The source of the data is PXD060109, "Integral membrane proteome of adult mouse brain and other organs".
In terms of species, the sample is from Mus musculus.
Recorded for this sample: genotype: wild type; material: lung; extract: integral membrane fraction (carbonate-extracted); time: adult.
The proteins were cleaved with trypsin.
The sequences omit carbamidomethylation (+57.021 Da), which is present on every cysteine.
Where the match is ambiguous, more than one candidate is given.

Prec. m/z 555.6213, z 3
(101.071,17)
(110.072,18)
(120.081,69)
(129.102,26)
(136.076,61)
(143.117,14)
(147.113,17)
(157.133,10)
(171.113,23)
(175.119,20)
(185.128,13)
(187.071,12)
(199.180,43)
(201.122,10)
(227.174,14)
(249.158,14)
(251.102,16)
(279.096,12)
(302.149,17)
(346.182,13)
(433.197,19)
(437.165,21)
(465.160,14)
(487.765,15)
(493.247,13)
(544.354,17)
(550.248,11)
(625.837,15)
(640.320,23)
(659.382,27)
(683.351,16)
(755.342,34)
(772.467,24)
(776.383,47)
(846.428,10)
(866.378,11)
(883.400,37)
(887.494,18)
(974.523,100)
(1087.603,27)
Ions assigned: Imm-Q at 101.07, y1-H2O at 129.10, Imm-Y at 136.08, a2 at 143.12, y1 at 147.11, b2 at 171.11, int(GE) at 187.07, int(IS) at 201.12, int(DY-CO) at 251.10, int(DY) at 279.10, int(GEDY) at 465.16, y8++ at 487.77, y4 at 544.35, y10++ at 625.84, y5 at 659.38, y11++ at 683.35, y6 at 772.47, y13++ at 776.38, y7 at 887.49, y8 at 974.52, y9 at 1087.60
Assignment: IGEDYISDLDQLRK (prob. 0.99)
Mods: none | Chemical formula: C72H117N19O26 | Calculated mass: 1663.8417 Da | Explained intensity: 56% | Protein: Glycogen phosphorylase, muscle form (Pygm, Q9WUB3) | Species: Mus musculus | Neutral mass: 1663.842 Da | Residues whose order the peaks leave open: Q11-R13
Apparently also in the isolation window: LLQDFFNGR (2+, m/z 555.29): y1 at 175.12, b2 at 227.17, y3 at 346.18, y4 at 493.25, y5 at 640.32, y6 at 755.34, y7 at 883.40